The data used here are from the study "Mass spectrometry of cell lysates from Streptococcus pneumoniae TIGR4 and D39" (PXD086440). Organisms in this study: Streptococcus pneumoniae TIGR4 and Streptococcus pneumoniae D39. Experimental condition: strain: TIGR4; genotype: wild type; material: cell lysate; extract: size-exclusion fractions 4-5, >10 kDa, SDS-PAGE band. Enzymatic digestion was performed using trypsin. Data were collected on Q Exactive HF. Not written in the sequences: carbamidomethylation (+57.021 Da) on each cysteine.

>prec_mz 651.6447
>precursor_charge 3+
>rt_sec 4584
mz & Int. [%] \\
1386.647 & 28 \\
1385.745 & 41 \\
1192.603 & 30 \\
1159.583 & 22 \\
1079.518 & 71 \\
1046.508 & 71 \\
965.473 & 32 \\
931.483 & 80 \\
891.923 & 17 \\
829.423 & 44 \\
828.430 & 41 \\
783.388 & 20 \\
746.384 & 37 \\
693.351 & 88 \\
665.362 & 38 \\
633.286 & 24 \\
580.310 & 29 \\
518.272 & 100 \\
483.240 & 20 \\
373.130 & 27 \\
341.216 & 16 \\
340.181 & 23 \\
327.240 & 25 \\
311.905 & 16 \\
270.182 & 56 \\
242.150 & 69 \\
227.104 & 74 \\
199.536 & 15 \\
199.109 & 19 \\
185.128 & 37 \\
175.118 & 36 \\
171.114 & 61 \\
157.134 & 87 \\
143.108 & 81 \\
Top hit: VASMDEQINHYFETIR (prob. 90%)
PTMs: none | Chemical formula: C85H129N23O28S | Calculated monoisotopic mass: 1951.9098 Da | Share of listed intensity explained: 23% | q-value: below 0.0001 | Protein: Phosphate-specific transport system accessory protein PhoU (SPD_1227, A0A0H2ZMB2) | Residues: 150-165 | Taxon: Streptococcus pneumoniae | Stretches of unproven order: V1-A2, S3-Q7, F12-I15
Assignments: 1079.52 (y8+), 171.11 (b2+), 828.43 (y6+), 665.36 (y5+), 175.12 (y1+), 965.47 (y7+), 1192.60 (y9+), 483.24 (y7++), 891.92 (y14++)